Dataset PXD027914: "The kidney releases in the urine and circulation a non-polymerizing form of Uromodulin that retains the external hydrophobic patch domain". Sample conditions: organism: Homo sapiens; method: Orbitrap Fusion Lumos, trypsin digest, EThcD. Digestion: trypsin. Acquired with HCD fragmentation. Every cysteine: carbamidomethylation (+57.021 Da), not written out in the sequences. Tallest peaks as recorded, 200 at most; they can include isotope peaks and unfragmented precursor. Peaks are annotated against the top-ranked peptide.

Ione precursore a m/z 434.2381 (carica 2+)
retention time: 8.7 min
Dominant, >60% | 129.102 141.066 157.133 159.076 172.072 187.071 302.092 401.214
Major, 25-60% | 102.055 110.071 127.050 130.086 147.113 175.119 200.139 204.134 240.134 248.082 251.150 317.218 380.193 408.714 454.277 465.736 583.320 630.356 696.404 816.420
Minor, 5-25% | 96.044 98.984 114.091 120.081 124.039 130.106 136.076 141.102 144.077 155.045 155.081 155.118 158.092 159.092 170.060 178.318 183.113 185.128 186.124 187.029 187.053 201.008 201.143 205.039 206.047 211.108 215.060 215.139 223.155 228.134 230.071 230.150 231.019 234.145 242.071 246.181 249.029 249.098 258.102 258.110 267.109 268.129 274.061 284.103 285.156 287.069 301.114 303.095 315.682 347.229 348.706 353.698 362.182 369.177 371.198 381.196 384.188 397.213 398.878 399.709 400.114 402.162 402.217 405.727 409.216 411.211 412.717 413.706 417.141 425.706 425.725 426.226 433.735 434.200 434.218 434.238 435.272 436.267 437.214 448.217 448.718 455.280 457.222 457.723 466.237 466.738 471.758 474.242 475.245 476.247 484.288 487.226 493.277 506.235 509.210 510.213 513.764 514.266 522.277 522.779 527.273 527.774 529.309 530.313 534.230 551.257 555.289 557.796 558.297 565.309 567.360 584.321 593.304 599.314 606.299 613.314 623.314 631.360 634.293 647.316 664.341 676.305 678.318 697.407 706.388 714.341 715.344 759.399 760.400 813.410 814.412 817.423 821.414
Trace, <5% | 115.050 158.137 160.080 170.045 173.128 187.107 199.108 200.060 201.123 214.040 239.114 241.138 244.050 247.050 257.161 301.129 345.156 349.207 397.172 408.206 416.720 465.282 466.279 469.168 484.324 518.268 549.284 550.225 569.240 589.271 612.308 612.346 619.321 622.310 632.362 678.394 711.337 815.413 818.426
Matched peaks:
m/z 147.113: y1
m/z 204.134: y2
m/z 317.218: y3
m/z 583.320: y5
m/z 696.404: y6
m/z 348.706: y6++
m/z 172.072: b2
m/z 285.156: b3
m/z 551.257: b5
m/z 664.341: b6
m/z 129.102: y1-H2O
m/z 130.086: y1-NH3
m/z 186.124: y2-H2O
m/z 187.107: y2-NH3
m/z 565.309: y5-H2O
m/z 678.394: y6-H2O
m/z 155.045: b2-NH3
m/z 268.129: b3-NH3
m/z 534.230: b5-NH3
m/z 647.316: b6-NH3
m/z 144.077: a2
m/z 257.161: a3
m/z 425.725: p-NH3++
m/z 434.238: p++
m/z 102.055: imm(E)
m/z 110.071: imm(H)
m/z 130.106: y1-H2O isotope
m/z 349.207: y6++ isotope
m/z 426.226: p-NH3++ isotope
m/z 584.321: y5 isotope
m/z 697.407: y6 isotope
Possible identities:
* NGLHEIGK [more likely than not, 65%]
* NGLEHIGK [less likely, 30%]
Two adjacent residues could be the other way round.
Observed mass: 866.462 Da
Apparently also in the isolation window: GEALNGETKPER [z=3] - y1 175.119, b2 187.071, b3 258.110, y3 401.214, y4 529.309, y5 630.356, y6 759.399, y7 816.420